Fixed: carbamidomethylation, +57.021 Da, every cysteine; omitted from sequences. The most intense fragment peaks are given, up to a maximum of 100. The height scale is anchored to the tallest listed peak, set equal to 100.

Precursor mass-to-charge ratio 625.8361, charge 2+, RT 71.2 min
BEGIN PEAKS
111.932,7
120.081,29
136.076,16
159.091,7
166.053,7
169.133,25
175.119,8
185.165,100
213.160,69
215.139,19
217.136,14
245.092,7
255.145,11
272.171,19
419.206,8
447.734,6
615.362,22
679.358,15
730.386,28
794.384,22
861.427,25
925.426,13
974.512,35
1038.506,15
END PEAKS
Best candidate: LVLMDFLM[+15.9949]PR
ID confidence: 0.99
Molecular formula: C57H95N13O14S2
Theoretical neutral mass: 1249.6563 Da
Mass error: +1.1 ppm
Matched intensity: 79%
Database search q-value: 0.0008
From protein: Response regulator receiver domain protein (CheY-like) (Synpcc7942_1110, Q31P79)
Residues: 81-90
Precursor neutral mass: 1249.658 Da
Order not shown by the fragments: L1-V2, F6-L7
Peak identities: 185.165 (a2+); 213.160 (b2+); 974.512 (y8-CH4SO+); 120.081 (immonium F); 730.386 (y6-CH4SO+); 861.427 (y7-CH4SO+); 794.384 (y6+); 615.362 (y5-CH4SO+); 272.171 (y2+); 1038.506 (y8+); 679.358 (y5+); 925.426 (y7+); 255.145 (y2-NH3+); 419.206 (y3+); 175.119 (y1+)

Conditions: The sample derives from Synechococcus elongatus PCC 7942 = FACHB-805. Proteins were cut into peptides with trypsin. Spectra from Q Exactive.